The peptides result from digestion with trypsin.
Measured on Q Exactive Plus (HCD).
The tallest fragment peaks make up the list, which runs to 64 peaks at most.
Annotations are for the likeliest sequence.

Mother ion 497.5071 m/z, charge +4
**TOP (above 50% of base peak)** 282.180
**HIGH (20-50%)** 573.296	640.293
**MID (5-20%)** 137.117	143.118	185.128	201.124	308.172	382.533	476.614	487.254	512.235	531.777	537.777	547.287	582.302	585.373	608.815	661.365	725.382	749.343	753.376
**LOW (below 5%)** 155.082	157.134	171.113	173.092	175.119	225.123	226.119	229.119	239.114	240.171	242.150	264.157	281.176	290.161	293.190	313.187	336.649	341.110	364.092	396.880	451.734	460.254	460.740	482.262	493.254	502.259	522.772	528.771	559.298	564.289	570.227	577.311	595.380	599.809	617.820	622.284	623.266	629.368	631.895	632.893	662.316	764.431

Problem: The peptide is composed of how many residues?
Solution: Length: 18 residues.

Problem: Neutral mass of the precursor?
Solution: Multiplying (m/z − 1.00728) by 4 gives a neutral mass of 1985.999 Da.

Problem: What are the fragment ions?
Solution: 185.128: y1 +R(+10.01) | 282.180: y2 +P | 512.235: y4 +DD | 640.293: y5 +Q | 753.376: y6 +L | 239.114: b2 +HT | 460.740: b8^2 | 531.777: b10^2 +AA | 582.302: b11^2 +T | 617.820: b12^2 +A | 622.284: y5-H2O | 623.266: y5-NH3 | 451.734: b8-H2O^2 | 487.254: b9-H2O^2 | 522.772: b10-H2O^2 | 573.296: b11-H2O^2 | 608.815: b12-H2O^2 | 493.254: p-NH3^4 | 155.082: int TA-H2O | 173.092: int TA | 242.150: int LQ | 313.187: int ALQ

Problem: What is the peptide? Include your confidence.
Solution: HTK(+8.01)PEFTAAATALQDDPR(+10.01) (99%)